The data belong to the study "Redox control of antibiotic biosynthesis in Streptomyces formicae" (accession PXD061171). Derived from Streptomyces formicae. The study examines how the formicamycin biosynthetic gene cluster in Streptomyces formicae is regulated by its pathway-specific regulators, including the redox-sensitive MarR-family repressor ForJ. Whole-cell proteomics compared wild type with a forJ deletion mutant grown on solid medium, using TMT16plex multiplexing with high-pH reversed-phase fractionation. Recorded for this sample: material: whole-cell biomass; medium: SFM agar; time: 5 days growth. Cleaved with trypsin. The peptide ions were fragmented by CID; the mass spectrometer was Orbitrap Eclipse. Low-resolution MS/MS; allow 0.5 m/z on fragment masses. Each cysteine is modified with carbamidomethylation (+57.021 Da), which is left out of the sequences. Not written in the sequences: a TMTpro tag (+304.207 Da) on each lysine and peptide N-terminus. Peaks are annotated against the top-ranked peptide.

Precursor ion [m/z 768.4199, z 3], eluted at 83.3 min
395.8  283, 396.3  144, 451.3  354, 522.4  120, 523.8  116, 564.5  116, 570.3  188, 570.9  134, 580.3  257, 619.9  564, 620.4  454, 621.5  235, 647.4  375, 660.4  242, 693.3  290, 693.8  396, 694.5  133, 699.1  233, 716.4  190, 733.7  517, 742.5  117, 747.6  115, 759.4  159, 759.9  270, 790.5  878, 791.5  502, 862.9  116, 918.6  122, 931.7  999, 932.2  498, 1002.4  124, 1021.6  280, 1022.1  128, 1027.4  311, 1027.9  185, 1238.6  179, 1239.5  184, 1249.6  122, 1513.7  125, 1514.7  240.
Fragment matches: 451.3 y1+ +K | 580.3 y2+ +E | 790.5 y4+ +PI | 395.8 y4++ | 918.6 y5+ +Q | 570.3 b7++ | 1238.6 b8+ +V | 619.9 b8++ | 693.8 b9++ +F | 1513.7 b10+ +Q | 862.9 b12++ +PI | 759.9 y10-H2O++ | 791.5 y4+ iso1
Rank 1: SFVEQEDVFQPIEK
Assignment confidence: high
Lower-ranked matches: n/a
Modifications: only the fixed ones | Elemental formula: C93[13C]14H165N19[15N]4O32 | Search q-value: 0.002 | From protein: Aspartate--tRNA ligase (aspS, A0A291QBJ1) | Location: 242-255 | Species: Streptomyces formicae | Observed mass: 2302.238 Da | Specificity: one end was not made by the enzyme | Order not shown by the fragments: S1-D7, P11-I12